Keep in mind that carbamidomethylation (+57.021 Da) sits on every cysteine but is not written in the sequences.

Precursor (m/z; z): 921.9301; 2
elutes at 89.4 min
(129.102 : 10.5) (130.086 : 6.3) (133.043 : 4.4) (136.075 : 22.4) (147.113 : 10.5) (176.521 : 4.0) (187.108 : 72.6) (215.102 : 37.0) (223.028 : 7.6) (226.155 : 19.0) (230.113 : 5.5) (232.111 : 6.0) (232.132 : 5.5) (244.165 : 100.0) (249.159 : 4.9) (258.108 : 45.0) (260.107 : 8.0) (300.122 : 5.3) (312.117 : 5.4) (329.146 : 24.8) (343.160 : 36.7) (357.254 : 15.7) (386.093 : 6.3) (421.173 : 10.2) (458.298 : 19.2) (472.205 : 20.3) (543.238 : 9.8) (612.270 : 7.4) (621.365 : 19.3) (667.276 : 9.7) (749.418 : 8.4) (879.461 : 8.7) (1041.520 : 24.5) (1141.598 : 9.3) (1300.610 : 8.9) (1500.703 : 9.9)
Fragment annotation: 147.113 y1 | 244.165 y2 | 357.254 y3 | 458.298 y4 | 621.365 y5 | 749.418 y6 | 1041.520 y8 | 1300.610 y10 | 1500.703 y12 | 215.102 b2 | 343.160 b3 | 472.205 b4 | 543.238 b5 | 129.102 y1-18 | 130.086 y1-17 | 226.155 y2-18 | 187.108 a2 | 230.113 int QE-28 | 232.111 int CV-28 | 258.108 int QE | 260.107 int CV | 329.146 int QEA | 421.173 int YEQ | 133.043 immonium C(cam) | 136.075 immonium Y
Top candidate: DVQEACVYEQYTLPK
Confidence: 50%
Runners-up: DVQEACVYEQYTIPK, 50%
The sequence fits with Ile and with Leu.

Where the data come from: Organism(s): Glycine max. Experimental condition: material: leaf; setting: growth chamber, vermiculite; time: 28 days after planting. The digesting enzyme was trypsin. For these measurements the instrument was Q Exactive HF.